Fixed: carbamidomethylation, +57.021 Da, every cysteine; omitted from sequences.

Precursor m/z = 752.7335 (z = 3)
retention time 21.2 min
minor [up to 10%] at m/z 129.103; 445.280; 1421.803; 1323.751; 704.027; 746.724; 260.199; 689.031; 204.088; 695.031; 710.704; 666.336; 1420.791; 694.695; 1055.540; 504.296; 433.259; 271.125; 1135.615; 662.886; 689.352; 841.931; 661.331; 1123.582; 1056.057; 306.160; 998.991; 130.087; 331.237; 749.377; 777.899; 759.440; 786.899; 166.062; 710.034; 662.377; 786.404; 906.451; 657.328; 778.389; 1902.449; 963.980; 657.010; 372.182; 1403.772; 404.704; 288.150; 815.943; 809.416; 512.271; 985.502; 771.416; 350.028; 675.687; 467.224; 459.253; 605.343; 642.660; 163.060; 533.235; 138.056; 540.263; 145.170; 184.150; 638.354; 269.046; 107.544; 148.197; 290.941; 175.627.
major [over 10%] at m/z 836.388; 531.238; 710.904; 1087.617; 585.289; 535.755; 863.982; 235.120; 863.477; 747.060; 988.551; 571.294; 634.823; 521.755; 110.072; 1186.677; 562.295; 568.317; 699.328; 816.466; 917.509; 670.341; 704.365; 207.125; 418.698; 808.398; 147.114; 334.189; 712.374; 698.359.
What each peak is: 147.11 is y(1) +K | 260.20 is y(2) +L | 331.24 is y(3) +A | 445.28 is y(4) +N | 759.44 is y(7) +GKE | 816.47 is y(8) +G | 917.51 is y(9) +T | 988.55 is y(10) +A | 1087.62 is y(11) +V | 1186.68 is y(12) +V | 1323.75 is y(13) +H | 662.38 is y(13)^2 | 1420.79 is y(14) +P | 710.90 is y(14)^2 | 863.48 is y(17)^2 +PAH | 288.15 is b(2) +MR | 531.24 is b(4) +QD | 699.33 is b(6) +PA | 836.39 is b(7) +H | 418.70 is b(7)^2 | 467.22 is b(8)^2 +P | 535.76 is b(9)^2 +H | 585.29 is b(10)^2 +V | 634.82 is b(11)^2 +V | 670.34 is b(12)^2 +A | 749.38 is b(14)^2 +TG | 841.93 is b(16)^2 +GK | 906.45 is b(17)^2 +E | 998.99 is b(19)^2 +NA | 1055.54 is b(20)^2 +L | 129.10 is y(1)-18 | 130.09 is y(1)-17 | 1403.77 is y(14)-17 | 271.13 is b(2)-17 | 661.33 is b(12)-18^2 | 808.40 is a(7) | 746.72 is prec-18^3 | 747.06 is prec-17^3 | 207.13 is int. HP-28 | 235.12 is int. HP | 306.16 is int. PAH | 334.19 is int. PHV | 372.18 is int. HPH | 433.26 is int. PHVV | 504.30 is int. PHVVA | 605.34 is int. PHVVAT | 110.07 is imm H | 863.98 is y(17)^2 isotope | 1421.80 is y(14) isotope
ID: MRQDPAHPHVVATGGKENALK
Estimated confidence: 99%
Other possibilities: none found
PTMs: none; Formula: C96H158N32O29S; Calculated mass: 2255.1593 Da; Mass error: +8.6 ppm; Explained intensity: 76%; Measured neutral mass: 2255.179 Da; Stretches of unproven order: M1-R2, Q3-D4, P5-A6, G15-K16

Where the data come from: This one is from Homo sapiens. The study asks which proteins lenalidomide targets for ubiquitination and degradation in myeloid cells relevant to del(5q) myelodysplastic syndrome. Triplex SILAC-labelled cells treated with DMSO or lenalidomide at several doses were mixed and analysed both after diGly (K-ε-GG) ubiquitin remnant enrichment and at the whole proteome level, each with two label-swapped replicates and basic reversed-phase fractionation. Digestion of the proteins employed trypsin. The experiment used HCD for fragmentation.